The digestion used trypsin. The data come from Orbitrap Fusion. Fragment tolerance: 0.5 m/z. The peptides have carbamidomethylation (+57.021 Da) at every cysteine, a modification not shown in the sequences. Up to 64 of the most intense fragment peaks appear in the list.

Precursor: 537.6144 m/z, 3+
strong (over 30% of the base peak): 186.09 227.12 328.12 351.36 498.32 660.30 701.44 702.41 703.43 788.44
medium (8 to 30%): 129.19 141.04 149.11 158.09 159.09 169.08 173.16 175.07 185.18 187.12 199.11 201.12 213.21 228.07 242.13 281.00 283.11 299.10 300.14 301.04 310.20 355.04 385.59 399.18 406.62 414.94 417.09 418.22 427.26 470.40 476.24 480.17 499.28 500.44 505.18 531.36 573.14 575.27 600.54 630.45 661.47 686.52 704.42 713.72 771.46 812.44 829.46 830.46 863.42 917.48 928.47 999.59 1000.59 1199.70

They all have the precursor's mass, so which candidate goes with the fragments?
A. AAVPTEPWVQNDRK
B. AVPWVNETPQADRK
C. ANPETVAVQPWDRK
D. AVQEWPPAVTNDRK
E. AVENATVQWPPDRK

ANPETVAVQPWDRK, choice C. How many b and y ions match? 3 for A, 1 for B, 13 for C, 3 for D and 3 for E.

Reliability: secure, 99%
Ions assigned: 418.22 (y3) | 701.44 (y5) | 351.36 (y5 2+) | 829.46 (y6) | 928.47 (y7) | 999.59 (y8) | 500.44 (y8 2+) | 1199.70 (y10) | 600.54 (y10 2+) | 713.72 (y12 2+) | 476.24 (y12 3+) | 186.09 (b2) | 283.11 (b3) | 812.44 (y6-NH3) | 169.08 (b2-NH3) | 158.09 (a2) | 159.09 (imm W) | 702.41 (y5 iso1) | 830.46 (y6 iso1) | 1000.59 (y8 iso1)